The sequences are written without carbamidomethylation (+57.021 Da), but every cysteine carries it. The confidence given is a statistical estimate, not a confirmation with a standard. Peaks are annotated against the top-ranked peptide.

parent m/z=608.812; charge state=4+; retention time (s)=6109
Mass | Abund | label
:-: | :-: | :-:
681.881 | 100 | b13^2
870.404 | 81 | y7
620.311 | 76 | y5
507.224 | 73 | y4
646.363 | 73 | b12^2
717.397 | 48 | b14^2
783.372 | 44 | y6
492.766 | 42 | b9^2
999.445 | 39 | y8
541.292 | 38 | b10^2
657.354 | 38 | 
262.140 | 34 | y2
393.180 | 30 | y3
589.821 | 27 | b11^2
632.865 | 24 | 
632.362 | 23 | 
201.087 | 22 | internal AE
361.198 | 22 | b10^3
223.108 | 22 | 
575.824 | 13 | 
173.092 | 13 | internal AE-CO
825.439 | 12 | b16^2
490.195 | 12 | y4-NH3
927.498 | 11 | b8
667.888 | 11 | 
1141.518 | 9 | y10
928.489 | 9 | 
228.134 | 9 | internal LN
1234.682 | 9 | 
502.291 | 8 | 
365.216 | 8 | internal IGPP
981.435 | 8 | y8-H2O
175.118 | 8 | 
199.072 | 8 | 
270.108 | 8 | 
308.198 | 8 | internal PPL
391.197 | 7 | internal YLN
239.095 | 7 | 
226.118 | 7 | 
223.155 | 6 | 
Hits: {"KADKAYHIGPPLAAESYLNMDK": 0.99}
Modified residues: none
Formula: C109H170N28O33S
Calculated monoisotopic mass: 2431.2206 Da
Intensity explained: 81%
Backbone bonds with an ion: 13 of 21
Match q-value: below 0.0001
Taxon: Caenorhabditis elegans

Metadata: The sample was obtained from Caenorhabditis elegans. The digestion used trypsin. These are HCD spectra acquired on Q Exactive HF.